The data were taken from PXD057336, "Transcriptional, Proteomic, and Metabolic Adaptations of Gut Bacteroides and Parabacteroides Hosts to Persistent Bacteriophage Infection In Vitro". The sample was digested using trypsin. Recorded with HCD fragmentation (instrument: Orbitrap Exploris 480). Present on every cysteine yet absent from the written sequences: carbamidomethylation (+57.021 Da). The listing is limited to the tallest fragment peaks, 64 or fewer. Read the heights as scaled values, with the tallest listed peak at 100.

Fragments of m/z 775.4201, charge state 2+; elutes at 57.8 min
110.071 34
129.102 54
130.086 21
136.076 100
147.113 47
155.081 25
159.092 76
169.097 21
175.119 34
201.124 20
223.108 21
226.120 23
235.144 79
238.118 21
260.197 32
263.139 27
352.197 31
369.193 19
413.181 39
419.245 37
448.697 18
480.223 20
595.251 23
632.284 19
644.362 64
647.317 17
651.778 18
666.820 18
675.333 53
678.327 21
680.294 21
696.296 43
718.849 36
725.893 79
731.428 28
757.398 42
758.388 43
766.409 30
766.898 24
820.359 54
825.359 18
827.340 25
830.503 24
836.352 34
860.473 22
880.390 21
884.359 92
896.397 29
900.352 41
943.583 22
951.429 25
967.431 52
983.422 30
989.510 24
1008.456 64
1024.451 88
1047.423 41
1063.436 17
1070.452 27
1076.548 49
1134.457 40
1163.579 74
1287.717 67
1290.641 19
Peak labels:
147.113  y1
260.197  y2
830.503  y7
943.583  y8
1287.717  y12
644.362  y12++
725.893  y13++
263.139  b2
129.102  y1-H2O
130.086  y1-NH3
235.144  a2
136.076  Y immonium
Sequence: VYGGTELAKEEILK
Match probability: 90%
Monoisotopic mass: 1548.8399 Da | Precursor error: -9.2 ppm | Explained intensity: 26% | Bond coverage: 6 of 13 | From protein: Uronate isomerase (uxaC_2, A0A6N2TV69) | Measured neutral mass: 1548.826 Da | Order not shown by the fragments: G3-E6, A8-I12
Probable co-eluting peptide: TLHPDNM[+15.9949]AAGPASYGMTDTM[+15.9949]GR, charge 3, m/z 776.00; its peaks: y1 175.119, b3 352.197, y4 480.223, y5 595.251, y6 696.296, b7 825.359, y7 827.340, y8 884.359, b8 896.397, b9 967.431, b10 1024.451, y9 1047.423, y10 1134.457